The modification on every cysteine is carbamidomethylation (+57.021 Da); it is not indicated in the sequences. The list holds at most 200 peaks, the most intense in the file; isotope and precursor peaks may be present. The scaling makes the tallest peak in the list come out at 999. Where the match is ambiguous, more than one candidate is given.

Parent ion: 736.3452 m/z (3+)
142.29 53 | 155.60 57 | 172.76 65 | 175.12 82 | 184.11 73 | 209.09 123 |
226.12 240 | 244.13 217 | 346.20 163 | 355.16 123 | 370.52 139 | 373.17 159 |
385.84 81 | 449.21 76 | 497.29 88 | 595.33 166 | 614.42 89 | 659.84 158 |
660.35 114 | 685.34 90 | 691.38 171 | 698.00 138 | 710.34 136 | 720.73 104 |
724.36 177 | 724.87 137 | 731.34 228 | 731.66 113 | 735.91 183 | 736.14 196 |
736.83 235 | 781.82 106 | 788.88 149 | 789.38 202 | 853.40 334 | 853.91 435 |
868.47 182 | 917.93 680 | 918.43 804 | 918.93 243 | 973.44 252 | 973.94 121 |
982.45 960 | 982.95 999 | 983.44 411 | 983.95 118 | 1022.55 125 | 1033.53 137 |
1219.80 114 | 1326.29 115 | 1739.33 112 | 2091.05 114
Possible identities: {"DKEEEEEERPGTSPPPAPGR": "99%"}
Chemical formula: C91H143N27O37 | Calculated mass: 2206.0138 Da | Bond coverage: 12 of 19 | Protein: Very large A-kinase anchor protein (CRYBG3, Q68DQ2) | Order not shown by the fragments: P10-S13, P16-G19
Marked peaks: 982.95 y18²⁺ iso1, 982.45 y18²⁺, 918.43 y17²⁺ iso1, 917.93 y17²⁺, 853.91 y16²⁺ iso1, 983.44 y18²⁺ iso2, 853.40 y16²⁺, 973.44 y18-H2O²⁺, 918.93 y17²⁺ iso2, 226.12 b2-H2O, 244.13 b2, 789.38 y15²⁺ iso1, 724.36 y14²⁺, 691.38 y7, 595.33 y12²⁺, 346.20 y7²⁺, 373.17 b3, 659.84 y13²⁺, 788.88 y15²⁺, 698.00 y19³⁺, 1033.53 y11, 355.16 b3-H2O, 973.94 y18-H2O²⁺ iso1, 983.95 y18²⁺ iso3, 660.35 y13²⁺ iso1, 497.29 y5, 175.12 y1

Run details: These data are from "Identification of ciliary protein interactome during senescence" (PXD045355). Sample origin: Homo sapiens. The sample: strain: RPTEC/TERT1; material: renal proximal tubular epithelial cells; genotype: APEX2 only; extract: streptavidin enrichment of biotinylated proteins. Digested with trypsin. Data were collected on Q Exactive.